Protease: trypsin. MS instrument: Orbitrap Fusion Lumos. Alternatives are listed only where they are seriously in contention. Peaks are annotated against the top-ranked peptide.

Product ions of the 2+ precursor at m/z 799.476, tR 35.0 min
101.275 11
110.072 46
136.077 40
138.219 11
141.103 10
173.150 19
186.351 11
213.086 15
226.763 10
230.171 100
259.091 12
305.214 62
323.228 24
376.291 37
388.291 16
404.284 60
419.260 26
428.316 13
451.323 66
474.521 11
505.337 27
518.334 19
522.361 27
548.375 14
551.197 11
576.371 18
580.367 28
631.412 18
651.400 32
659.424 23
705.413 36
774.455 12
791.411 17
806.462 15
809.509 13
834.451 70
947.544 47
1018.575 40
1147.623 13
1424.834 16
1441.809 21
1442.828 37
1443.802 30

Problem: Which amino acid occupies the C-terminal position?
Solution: Lysine, i.e. K.

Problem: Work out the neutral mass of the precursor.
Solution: Computed: 1596.937 Da. Method: (m/z − 1.00728) × 2.

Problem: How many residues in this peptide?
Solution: A total of 9 residues.

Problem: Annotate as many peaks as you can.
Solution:
b5 834.45
y1 451.32
tag ion 305.21
b1 404.28
b6 947.54
b7 1018.58
a1 376.29
b4 705.41
y3 651.40
y2 580.37
b2 505.34
b3 576.37
a5 806.46
a3 548.38
b8 1147.62
internal-EE 259.09

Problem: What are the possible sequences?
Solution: (tmtpro)-VTAEELAEK(tmtpro)
Match probability: 0.99

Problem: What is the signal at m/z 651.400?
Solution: m/z 651.400 is identified as y3, representing the last 3 residues (AEK), charge 1+.

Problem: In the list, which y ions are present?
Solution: y1, y2 and y3.